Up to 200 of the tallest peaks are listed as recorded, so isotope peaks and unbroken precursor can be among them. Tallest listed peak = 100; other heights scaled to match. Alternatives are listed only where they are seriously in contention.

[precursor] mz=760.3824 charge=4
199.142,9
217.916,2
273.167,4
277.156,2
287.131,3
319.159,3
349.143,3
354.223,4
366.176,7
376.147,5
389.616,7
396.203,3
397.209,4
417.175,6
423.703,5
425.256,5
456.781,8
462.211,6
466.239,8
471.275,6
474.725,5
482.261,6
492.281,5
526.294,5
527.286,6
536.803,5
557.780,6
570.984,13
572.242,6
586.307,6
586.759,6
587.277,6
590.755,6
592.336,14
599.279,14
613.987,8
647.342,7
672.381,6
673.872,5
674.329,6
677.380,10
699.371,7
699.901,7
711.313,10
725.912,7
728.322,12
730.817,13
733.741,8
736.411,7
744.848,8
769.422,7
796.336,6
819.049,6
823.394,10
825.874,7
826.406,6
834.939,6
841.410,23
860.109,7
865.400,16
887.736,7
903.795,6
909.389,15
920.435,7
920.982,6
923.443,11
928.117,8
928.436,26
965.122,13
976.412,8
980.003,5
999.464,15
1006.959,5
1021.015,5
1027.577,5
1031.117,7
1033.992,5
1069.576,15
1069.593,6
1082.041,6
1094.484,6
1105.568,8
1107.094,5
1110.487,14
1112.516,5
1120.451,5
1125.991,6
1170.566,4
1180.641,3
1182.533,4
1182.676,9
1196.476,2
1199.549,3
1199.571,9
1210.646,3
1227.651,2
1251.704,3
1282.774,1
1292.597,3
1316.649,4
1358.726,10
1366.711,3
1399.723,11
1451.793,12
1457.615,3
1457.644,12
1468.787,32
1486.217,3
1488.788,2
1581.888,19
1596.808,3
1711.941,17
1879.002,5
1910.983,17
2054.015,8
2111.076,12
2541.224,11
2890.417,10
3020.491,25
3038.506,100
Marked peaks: 462.211 y4 | 599.279 y5 +H | 728.322 y6 +E | 841.410 y7 +L | 928.436 y8 +S | 999.464 y9 +A | 1199.571 y11 +AE | 1457.644 y13 +EE | 1170.566 y21²⁺ | 928.117 y25³⁺ | 699.371 b6 | 1069.593 b9 +KLE | 1182.676 b10 +L | 1468.787 b13 +QSA | 1581.888 b14 +L | 570.984 b15³⁺ +E | 613.987 b16³⁺ +E | 1910.983 b17 +A | 2111.076 b19 +EA | 823.394 y7-H2O | 1110.487 y10-H2O | 1182.533 y11-NH3 | 920.435 y17-NH3²⁺ | 482.261 b4-NH3 | 277.156 b5-NH3²⁺ | 526.294 b9-H2O²⁺ | 1451.793 b13-NH3 | 725.912 b13-H2O²⁺ | 3038.506 parent
Leading candidate: KQLEAEKLELQSALEEAEASLEHEEGK
Reliability: 99%
Formula: C129H212N34O50; Error: -2.8 ppm; Explained intensity: 41%; Bond coverage: 15 of 26; Measured neutral mass: 3037.500 Da; Stretches of unproven order: K1-Q2, L3-E6, K7-E9, Q11-A13, E24-K27

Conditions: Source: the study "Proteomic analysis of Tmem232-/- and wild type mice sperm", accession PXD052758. organism=Mus musculus. The enzyme used for digestion was trypsin. Mass spectrometer used: timsTOF Pro. The software merged each recognised isotope cluster into one peak at charge 1.